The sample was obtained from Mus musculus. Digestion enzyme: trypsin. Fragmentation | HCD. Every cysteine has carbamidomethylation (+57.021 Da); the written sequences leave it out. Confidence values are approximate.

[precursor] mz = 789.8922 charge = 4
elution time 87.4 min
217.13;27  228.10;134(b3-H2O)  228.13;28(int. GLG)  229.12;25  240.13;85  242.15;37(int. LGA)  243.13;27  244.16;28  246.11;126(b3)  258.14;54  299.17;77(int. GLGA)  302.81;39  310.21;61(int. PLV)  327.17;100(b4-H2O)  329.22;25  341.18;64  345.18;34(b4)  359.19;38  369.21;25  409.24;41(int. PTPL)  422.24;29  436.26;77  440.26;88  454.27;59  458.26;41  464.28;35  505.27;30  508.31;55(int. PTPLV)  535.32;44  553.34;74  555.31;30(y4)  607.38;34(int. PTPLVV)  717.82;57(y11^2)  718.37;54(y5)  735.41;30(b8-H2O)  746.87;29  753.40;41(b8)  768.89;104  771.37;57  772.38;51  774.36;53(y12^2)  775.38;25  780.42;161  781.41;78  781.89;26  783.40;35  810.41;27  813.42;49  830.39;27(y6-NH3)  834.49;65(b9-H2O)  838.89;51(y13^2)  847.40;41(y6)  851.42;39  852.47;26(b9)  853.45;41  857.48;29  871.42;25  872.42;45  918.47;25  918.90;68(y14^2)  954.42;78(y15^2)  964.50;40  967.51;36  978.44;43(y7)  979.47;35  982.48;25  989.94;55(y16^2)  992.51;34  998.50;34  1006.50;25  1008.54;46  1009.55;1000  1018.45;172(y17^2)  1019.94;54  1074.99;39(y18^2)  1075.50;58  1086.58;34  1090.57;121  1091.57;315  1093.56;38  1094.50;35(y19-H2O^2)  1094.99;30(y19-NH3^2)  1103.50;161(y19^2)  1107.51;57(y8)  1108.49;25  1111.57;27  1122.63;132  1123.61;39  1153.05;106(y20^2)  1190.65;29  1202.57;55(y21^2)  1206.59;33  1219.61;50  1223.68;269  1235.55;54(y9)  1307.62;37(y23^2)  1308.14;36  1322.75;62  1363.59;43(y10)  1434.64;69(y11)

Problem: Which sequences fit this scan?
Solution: SGTVPTPLVVGLGAACELAQQEMEYDHKR - 99%
Apparently also in the isolation window: ASVVTLPVYLNFTR/2 at m/z 790.45, with 258.14 b3; 458.26 b5; 813.42 y6; 1009.55 y8; 1122.63 y9; 1223.68 y10